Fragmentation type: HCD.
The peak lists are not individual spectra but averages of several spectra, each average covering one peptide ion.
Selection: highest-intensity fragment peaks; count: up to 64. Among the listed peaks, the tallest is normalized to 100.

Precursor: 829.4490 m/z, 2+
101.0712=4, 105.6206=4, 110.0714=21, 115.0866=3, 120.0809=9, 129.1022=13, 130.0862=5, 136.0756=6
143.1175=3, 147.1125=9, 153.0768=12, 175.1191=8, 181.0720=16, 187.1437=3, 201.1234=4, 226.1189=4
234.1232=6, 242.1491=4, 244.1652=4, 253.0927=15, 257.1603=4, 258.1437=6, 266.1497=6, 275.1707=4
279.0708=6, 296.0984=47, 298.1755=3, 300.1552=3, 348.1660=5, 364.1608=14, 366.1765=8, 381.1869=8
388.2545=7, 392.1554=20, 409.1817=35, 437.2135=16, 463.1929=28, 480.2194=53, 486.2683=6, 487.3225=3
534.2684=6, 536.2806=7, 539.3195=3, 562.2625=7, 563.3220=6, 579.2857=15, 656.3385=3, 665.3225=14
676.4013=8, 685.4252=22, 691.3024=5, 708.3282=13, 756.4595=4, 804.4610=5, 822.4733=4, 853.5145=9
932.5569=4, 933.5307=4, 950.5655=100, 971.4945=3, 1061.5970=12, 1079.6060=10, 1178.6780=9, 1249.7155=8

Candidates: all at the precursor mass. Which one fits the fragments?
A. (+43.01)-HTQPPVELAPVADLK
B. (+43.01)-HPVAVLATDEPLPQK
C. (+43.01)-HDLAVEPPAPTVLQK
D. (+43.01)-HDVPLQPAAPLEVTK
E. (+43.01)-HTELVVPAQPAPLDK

C
Per candidate, the matched b and y ions number 2 for A, 3 for B, 17 for C, 4 for D and 2 for E.

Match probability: 99%
Peak annotations: 101.0712 is Q immonium, 110.0714 is H immonium, 129.1022 is y1-H2O, 130.0862 is y1-NH3, 147.1125 is y1, 153.0768 is a1, 181.0720 is b1, 201.1234 is int. TV, 242.1491 is int. LQ, 257.1603 is y2-H2O, 258.1437 is y2-NH3, 266.1497 is int. PPA, 275.1707 is y2, 296.0984 is b2, 298.1755 is int. PTV, 300.1552 is int. DLA, 381.1869 is a3, 388.2545 is y3, 409.1817 is b3, 480.2194 is b4, 487.3225 is y4, 539.3195 is int. PTVLQ, 563.3220 is int. PPAPTV, 579.2857 is b5, 685.4252 is y6, 708.3282 is b6, 756.4595 is y7, 853.5145 is y8, 932.5569 is y9-H2O, 933.5307 is y9-NH3, 950.5655 is y9, 1061.5970 is y10-H2O, 1079.6060 is y10, 1178.6780 is y11, 1249.7155 is y12